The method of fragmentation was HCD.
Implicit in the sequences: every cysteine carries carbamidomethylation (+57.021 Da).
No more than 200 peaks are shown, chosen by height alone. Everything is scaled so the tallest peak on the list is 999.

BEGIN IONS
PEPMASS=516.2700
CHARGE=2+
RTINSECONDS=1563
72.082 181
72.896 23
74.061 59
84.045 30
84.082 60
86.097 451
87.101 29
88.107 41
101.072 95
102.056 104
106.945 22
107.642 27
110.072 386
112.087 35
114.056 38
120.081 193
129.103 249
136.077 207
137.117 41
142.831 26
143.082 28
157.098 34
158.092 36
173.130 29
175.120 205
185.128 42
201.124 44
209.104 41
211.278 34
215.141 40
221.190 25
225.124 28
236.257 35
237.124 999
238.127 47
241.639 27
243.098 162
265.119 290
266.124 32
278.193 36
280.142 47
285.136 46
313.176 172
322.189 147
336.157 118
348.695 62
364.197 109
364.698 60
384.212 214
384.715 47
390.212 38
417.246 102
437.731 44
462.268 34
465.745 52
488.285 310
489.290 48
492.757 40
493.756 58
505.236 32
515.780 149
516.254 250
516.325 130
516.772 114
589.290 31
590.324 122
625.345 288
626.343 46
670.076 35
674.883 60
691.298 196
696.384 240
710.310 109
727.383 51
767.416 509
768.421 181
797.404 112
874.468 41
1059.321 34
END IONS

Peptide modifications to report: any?
None to report.

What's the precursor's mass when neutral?
With 1.00728 as the proton mass, (m/z − 1.00728) × 2 = 1030.525 Da.

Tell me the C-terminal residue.
The residue is arginine (R).

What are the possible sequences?
1) TYAAHALER (confidence 99%)

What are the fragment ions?
175.120 is y1 | 417.246 is y3 | 488.285 is y4 | 625.345 is y5 | 313.176 is y5²⁺ | 696.384 is y6 | 348.695 is y6²⁺ | 767.416 is y7 | 384.212 is y7²⁺ | 465.745 is y8²⁺ | 265.119 is b2 | 336.157 is b3 | 158.092 is y1-NH3 | 74.061 is a1 | 237.124 is a2 | 143.082 is int AA | 185.128 is int AL | 209.104 is int AH | 280.142 is int AAH | 322.189 is int HAL | 84.045 is immonium E-H2O | 86.097 is immonium L/I | 102.056 is immonium E | 110.072 is immonium H | 112.087 is immonium R-NH3 | 136.077 is immonium Y | 87.101 is immonium L/I M+1 | 238.127 is a2 M+1 | 266.124 is b2 M+1 | 384.715 is y7²⁺ M+1 | 489.290 is y4 M+1 | 626.343 is y5 M+1 | 768.421 is y7 M+1

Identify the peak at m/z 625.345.
m/z 625.345 = y5; the last 5 residues (HALER), charge 1+.

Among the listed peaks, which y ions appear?
y1, y3, y4, y5, y6, y7 and y8.